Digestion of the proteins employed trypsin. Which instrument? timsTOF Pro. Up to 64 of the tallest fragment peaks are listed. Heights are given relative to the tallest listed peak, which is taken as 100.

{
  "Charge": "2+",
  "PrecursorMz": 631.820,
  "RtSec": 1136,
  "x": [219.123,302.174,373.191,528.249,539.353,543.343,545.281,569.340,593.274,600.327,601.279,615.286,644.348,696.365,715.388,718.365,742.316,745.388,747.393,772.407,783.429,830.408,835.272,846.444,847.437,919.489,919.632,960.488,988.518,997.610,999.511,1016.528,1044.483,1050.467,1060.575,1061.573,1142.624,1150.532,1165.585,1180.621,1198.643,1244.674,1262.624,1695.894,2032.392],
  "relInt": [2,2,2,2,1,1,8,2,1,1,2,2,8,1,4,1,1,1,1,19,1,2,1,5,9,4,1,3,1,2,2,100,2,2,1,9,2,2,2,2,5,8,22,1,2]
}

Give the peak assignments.
internal PFGA (373.191) | y5-NH3 (528.249) | y5 (545.281) | b6-H2O (601.279) | y6 (644.348) | y7 (715.388) | b7 (718.365) | y8 (772.407) | y9 (919.489) | y10-NH3 (999.511) | y10 (1016.528)

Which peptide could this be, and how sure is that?
M(+15.99)VPFGAVAGQNR
How sure: near certain
Close rivals: -

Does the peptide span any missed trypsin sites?
No, none.

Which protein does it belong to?
Prolyl endopeptidase (L914_16765, W2MJU4), residues 56 to 67 (not unique: other genes encoding it, 4).

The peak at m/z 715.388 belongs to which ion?
m/z 715.388 is labelled y7, which refers to the last 7 residues (AVAGQNR), charge 1+.